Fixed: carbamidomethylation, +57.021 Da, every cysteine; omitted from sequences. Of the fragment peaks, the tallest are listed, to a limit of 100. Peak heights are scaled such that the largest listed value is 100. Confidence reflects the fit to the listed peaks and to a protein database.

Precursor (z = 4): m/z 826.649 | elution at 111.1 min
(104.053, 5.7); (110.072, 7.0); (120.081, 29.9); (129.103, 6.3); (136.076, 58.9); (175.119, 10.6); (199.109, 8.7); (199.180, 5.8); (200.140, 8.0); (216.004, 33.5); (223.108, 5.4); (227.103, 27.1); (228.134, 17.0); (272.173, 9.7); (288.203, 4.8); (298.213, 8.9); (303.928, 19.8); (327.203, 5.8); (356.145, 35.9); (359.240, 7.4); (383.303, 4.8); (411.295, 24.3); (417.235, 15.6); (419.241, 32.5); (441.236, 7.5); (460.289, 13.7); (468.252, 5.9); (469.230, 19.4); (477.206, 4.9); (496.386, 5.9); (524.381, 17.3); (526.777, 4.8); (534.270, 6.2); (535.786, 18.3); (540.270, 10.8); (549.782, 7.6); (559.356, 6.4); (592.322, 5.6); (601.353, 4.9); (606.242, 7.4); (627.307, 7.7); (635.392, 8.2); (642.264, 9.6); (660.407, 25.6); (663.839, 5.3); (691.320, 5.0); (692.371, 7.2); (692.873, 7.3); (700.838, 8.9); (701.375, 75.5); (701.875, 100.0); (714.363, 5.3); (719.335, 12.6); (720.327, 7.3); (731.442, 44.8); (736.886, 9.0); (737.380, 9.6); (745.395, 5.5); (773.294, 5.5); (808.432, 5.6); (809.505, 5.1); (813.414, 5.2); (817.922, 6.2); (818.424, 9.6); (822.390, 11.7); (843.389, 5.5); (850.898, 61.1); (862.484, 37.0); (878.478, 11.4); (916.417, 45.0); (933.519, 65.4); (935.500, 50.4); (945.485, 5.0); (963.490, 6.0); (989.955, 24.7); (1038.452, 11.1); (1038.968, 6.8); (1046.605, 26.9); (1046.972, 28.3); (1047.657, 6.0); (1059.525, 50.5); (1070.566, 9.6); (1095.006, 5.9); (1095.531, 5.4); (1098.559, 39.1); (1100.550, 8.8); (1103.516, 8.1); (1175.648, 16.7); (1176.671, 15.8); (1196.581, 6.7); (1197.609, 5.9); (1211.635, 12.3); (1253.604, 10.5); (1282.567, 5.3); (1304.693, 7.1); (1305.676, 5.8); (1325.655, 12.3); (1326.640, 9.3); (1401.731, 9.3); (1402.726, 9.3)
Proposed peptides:
  LITHGLGGEGYLNFMGNEFGHPEWLDFPR: 0.99
Molecular formula: C153H215N39O42S | Share of listed intensity explained: 39% | Cleavages seen: 17 of 28 | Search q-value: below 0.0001 | Order taken from the database: L1-L6, G7-E9, N17-E18, P22-L25
Explained peaks: 104.053 (M immonium), 110.072 (H immonium), 120.081 (F immonium), 136.076 (Y immonium), 175.119 (y1), 199.180 (a2), 228.134 (int GLG), 272.173 (y2), 419.241 (y3), 468.252 (b10^2), 534.270 (y4), 549.782 (b11^2), 627.307 (y10^2), 635.392 (b6), 700.838 (y11^2), 736.886 (b14^2), 822.390 (y13^2), 850.898 (y14^2), 878.478 (b9), 916.417 (y15^2), 935.500 (b10), 989.955 (y16^2), 1038.452 (y17-17^2), 1046.972 (y17^2), 1059.525 (y8), 1070.566 (a11), 1095.006 (y18-17^2), 1098.559 (b11), 1103.516 (y18^2), 1196.581 (y9), 1211.635 (b12), 1253.604 (y10)

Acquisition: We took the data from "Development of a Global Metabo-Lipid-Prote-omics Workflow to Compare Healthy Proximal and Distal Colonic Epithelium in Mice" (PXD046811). The sample was sourced from Mus musculus. The sample: genotype: wild type; health: healthy. Enzyme: trypsin. Acquisition: HCD on Q Exactive HF-X.